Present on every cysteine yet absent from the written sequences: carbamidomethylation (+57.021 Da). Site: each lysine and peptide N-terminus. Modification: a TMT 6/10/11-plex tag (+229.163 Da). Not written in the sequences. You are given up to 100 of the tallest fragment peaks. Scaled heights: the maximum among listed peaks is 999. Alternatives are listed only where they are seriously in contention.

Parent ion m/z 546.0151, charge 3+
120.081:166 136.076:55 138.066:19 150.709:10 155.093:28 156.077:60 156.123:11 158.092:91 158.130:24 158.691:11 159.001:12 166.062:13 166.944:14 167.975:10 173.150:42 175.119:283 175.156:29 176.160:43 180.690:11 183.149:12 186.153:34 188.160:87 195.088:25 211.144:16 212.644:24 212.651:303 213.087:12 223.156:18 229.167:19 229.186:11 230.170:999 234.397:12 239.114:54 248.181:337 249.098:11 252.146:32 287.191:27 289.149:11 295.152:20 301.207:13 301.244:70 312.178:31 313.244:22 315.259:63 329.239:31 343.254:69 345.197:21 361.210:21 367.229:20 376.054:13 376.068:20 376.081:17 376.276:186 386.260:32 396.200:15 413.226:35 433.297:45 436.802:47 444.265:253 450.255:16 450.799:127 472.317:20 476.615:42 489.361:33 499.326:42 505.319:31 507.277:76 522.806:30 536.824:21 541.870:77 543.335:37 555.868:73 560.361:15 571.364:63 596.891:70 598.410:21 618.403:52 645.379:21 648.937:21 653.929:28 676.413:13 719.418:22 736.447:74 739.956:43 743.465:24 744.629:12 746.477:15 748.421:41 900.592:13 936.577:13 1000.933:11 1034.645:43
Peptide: VDVKPLITHR - very high
Precursor error: -0.2 ppm
Backbone bonds with an ion: 9 of 9
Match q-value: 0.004
Observed mass: 1635.023 Da
Stretches of unproven order: none
What each peak is: 158.09 -> y(1)-17; 175.12 -> y(1); 230.17 -> cleaved tag; 295.15 -> y(2)-17; 301.24 -> a(1); 312.18 -> y(2); 329.24 -> b(1); 396.20 -> y(3)-17; 413.23 -> y(3); 444.27 -> b(2); 450.80 -> b(4)^2; 499.33 -> b(5)^2; 543.34 -> b(3); 555.87 -> b(6)^2; 596.89 -> y(8)^2; 653.93 -> b(8)-18^2; 719.42 -> y(6)-17; 736.45 -> y(6); 900.59 -> b(4)

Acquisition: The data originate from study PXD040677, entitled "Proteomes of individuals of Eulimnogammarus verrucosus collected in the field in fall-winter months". Sample details: organism: Eulimnogammarus verrucosus; material: whole body; setting: lake littoral, field collected. Digestion enzyme: trypsin. The data come from Q Exactive HF. Fragment m/z values are singly charged equivalents where a charge could be assigned, and as recorded otherwise.